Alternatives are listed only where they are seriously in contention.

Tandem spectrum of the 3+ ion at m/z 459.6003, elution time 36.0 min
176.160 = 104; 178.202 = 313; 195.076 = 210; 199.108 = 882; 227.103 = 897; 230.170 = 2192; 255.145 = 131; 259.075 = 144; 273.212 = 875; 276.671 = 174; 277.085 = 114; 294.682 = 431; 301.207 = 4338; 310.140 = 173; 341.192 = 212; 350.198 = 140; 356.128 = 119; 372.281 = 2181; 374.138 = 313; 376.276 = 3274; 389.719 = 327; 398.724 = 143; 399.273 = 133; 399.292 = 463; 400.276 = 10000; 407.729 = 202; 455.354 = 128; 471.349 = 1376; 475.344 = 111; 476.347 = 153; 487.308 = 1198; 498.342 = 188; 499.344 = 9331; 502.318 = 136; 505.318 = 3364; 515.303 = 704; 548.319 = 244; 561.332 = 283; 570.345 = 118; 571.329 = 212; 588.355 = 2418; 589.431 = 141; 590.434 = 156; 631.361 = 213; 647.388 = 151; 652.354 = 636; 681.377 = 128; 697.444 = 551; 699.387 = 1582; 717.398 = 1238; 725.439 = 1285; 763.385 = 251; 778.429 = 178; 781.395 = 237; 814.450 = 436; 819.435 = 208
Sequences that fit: {"(tmt)-AVVPEM(ox)EK(tmt)": "99%"}
Chemical formula: C55[13C]8H107N11[15N]2O18S
Calculated monoisotopic mass: 1375.7787 Da
Share of listed intensity explained: 85%
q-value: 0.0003
Taxon: Mus musculus
Observed mass: 1375.779 Da
Labelled peaks:
int PE-CO 199.108
int PE 227.103
intact tag 230.170
int EM(ox)-H2O 259.075
a1 273.212
int EM(ox) 277.085
b1 301.207
int PEM(ox)-H2O 356.128
a2 372.281
int PEM(ox) 374.138
y1 376.276
b2 400.276
a3 471.349
y2-H2O 487.308
b3 499.344
y2 505.318
y3-CH4SO 588.355
y3 652.354
a5 697.444
y4-CH4SO 717.398
b5 725.439
y4-H2O 763.385
y4 781.395
y5-CH4SO 814.450

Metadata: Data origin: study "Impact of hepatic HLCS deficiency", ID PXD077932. This one is from Mus musculus. Recorded for this sample: run type: fraction series; material: liver; genotype: Hlcs floxed; time: 24 h fasted; tmt mix: eGFP-injected control and iCre-injected Hlcs liver knockout; fraction: 14. Proteins were proteolysed with trypsin. Instrument used: Orbitrap Fusion Lumos. Fragmentation used: HCD.